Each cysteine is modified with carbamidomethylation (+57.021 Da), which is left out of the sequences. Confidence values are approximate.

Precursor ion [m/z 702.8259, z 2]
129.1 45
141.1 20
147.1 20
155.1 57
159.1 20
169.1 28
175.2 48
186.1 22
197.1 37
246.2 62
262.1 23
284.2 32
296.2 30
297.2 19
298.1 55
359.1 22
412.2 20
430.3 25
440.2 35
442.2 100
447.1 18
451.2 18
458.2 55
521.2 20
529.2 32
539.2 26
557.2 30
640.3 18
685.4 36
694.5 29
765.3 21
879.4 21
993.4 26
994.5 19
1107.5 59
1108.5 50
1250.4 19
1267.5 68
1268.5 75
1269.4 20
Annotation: 175.2 y1, 298.1 b2, 412.2 b3, 440.2 y7 2+, 451.2 y3, 640.3 b5, 765.3 y6, 879.4 y7, 993.4 y8, 994.5 y8 13C, 1107.5 y9, 1108.5 y9 13C, 1250.4 y10-NH3, 1267.5 y10
Call: HCNNNSNILYR, 99%
Formula: C57H89N21O19S
Calculated monoisotopic mass: 1403.6364 Da
Mass error: +0.6 ppm
Intensity explained: 35%
Measured neutral mass: 1403.637 Da

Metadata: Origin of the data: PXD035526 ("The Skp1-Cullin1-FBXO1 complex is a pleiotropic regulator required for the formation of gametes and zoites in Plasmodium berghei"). organism=Plasmodium berghei anka. Recorded for this sample: strain: ANKA; extract: anti-HA co-immunoprecipitation. Fragment masses are of low resolution, good to about 0.5 m/z.